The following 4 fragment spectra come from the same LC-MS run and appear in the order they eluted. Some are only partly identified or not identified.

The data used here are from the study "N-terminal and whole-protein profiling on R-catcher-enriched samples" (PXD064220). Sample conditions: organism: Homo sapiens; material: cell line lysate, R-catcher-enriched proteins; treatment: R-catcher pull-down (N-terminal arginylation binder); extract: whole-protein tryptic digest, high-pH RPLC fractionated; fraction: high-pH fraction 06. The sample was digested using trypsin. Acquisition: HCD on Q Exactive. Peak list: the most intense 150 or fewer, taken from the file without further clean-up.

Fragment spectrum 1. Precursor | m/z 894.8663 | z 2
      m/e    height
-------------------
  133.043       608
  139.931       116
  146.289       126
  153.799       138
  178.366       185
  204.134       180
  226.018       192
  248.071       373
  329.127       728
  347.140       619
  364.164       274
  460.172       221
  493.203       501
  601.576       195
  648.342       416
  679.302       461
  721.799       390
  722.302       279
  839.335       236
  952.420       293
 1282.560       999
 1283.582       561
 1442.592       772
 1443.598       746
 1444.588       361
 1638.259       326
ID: SVC(cam)PDYDLC(cam)SVC(cam)EGK - 90%
Molecular formula: C72H113N19O28S3
Mass error: +0.9 ppm
What each peak is: imm. C(cam) 133.043, y2 204.134, int. C(cam)S 248.071, b3-18 329.127, b3 347.140, y4 493.203, y6 679.302, y12^2 721.799, y12^2 iso1 722.302, y7 839.335, y8 952.420, y12 1442.592, y12 iso1 1443.598

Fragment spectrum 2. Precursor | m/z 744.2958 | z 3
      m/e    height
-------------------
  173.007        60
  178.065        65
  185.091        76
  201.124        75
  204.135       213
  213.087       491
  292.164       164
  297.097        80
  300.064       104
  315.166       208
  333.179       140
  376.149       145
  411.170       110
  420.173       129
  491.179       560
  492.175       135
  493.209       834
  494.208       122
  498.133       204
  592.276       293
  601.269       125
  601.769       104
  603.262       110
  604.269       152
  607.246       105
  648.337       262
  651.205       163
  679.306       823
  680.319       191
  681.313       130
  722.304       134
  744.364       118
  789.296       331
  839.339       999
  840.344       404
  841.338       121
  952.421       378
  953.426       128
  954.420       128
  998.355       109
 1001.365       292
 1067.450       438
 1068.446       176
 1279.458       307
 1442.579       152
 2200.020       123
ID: YKC(triox)SVC(cam)PDYDLC(cam)SVC(cam)EGK - 85%; another sequence or form - 15%
Molecular formula: C90H139N23O35S4
Mass error: -1.4 ppm
What each peak is: int. PD-28 185.091, y2 204.135, int. PD 213.087, b2 292.164, y3-18 315.166, y3 333.179, int. PDY 376.149, y7-18^2 411.170, y7^2 420.173, int. PDYD 491.179, b8-18^2 492.175, y4 493.209, y4 iso1 494.208, int. C(triox)SVC(cam) 498.133, y5 592.276, y10-17^2 607.246, y6 679.306, b6 789.296, y7 839.339, y7 iso1 840.344, y8 952.421, y8 iso1 953.426, b8 1001.365, y9 1067.450, y9 iso1 1068.446, b10 1279.458, y12 1442.579

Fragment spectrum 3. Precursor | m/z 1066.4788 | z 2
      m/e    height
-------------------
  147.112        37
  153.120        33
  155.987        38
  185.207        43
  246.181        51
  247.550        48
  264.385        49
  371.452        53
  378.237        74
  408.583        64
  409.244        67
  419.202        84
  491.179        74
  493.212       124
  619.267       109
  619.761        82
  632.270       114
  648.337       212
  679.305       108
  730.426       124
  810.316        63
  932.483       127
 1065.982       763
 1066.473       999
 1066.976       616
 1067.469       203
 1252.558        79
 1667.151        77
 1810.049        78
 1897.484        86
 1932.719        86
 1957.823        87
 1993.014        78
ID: RFDIVVSDC(cam)C(cam)PEDEYVK via the M+1 peak - 90%
Molecular formula: C91H139N23O32S2
What each peak is: y1 147.112, y2 246.181, y3 409.244, b3 419.202, b6 730.426, b8 932.483, precursor^2 1065.982, b10 1252.558, y16-17 1957.823

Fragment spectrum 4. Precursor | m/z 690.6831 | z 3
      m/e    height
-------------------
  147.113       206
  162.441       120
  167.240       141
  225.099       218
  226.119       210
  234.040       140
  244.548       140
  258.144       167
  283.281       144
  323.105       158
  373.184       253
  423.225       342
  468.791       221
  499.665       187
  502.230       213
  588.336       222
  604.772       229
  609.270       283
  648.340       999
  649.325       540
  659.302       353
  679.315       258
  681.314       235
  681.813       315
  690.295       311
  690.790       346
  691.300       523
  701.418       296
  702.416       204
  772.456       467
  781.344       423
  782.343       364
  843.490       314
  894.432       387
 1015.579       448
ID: EGHSIEQLC(cam)ATAALAGEAIK via the M+1 peak - 45%; EGHSLEQLC(cam)ATAALAGEAIK via the M+1 peak - 45%
What each peak is for the leading candidate: y1 147.113, y6 588.336, b11-18^2 604.772, y7 701.418, y7 iso1 702.416, y8 772.456, b7 781.344, b7 iso1 782.343, y9 843.490, b8 894.432, y11 1015.579